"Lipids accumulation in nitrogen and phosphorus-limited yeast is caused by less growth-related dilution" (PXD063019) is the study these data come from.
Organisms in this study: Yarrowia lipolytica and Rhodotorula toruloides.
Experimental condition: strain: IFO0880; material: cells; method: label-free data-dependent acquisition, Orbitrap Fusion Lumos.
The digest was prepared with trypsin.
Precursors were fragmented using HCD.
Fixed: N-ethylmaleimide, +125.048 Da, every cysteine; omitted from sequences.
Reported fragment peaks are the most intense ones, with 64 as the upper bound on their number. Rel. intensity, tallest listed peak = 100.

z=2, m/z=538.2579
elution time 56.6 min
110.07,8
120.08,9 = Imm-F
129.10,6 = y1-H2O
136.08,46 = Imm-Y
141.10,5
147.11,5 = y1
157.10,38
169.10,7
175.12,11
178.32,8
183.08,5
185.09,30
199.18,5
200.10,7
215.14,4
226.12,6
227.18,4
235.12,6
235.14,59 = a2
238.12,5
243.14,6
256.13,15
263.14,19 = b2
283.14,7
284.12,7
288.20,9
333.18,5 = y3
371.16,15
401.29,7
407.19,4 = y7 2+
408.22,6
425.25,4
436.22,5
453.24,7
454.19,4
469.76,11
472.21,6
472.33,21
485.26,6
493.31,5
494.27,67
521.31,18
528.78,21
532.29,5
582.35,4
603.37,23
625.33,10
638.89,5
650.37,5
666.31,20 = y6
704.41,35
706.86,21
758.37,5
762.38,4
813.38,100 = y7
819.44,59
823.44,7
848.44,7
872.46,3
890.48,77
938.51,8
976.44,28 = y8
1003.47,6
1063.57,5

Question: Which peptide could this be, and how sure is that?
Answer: VYFEGFADK
Match confidence: very strong, 98%